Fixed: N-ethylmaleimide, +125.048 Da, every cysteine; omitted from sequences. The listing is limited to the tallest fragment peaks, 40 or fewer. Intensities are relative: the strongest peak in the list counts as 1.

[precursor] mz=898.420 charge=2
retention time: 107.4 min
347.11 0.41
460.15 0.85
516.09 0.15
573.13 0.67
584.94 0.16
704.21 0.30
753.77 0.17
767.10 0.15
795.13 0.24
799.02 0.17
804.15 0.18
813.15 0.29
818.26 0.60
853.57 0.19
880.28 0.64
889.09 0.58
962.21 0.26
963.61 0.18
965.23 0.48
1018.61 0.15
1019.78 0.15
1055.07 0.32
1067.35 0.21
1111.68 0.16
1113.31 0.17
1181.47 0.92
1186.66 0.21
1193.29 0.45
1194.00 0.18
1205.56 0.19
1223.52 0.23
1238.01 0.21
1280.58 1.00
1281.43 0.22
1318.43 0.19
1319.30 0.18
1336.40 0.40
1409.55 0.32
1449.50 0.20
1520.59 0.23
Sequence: LGTDESCFNMILATR, probability 99%
Intensity explained: 62%; Cleavages seen: 10 of 14; From protein: Annexin A7 (Anxa7, Q07076); Residues: 332-346; Taxon: Mus musculus; Precursor neutral mass: 1794.825 Da; Stretches of unproven order: L1-D4, T14-R15
Annotated peaks: 347.11 = y3; 460.15 = y4; 516.09 = b5; 573.13 = y5; 584.94 = b6-H2O; 704.21 = y6; 753.77 = y12-H2O^2+; 813.15 = b7-H2O or y13^2+; 818.26 = y7; 889.09 = precursor-H2O^2+; 965.23 = y8; 1193.29 = y9; 1223.52 = b10; 1280.58 = y10; 1281.43 = y10 iso1; 1318.43 = b11-H2O; 1319.30 = b11-H2O iso1; 1336.40 = b11; 1409.55 = y11; 1449.50 = b12; 1520.59 = b13

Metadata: The peptides come from proteins digested with trypsin. Fragmentation: CID; instrument: Orbitrap Fusion Lumos. Fragment masses are of low resolution, good to about 0.5 m/z.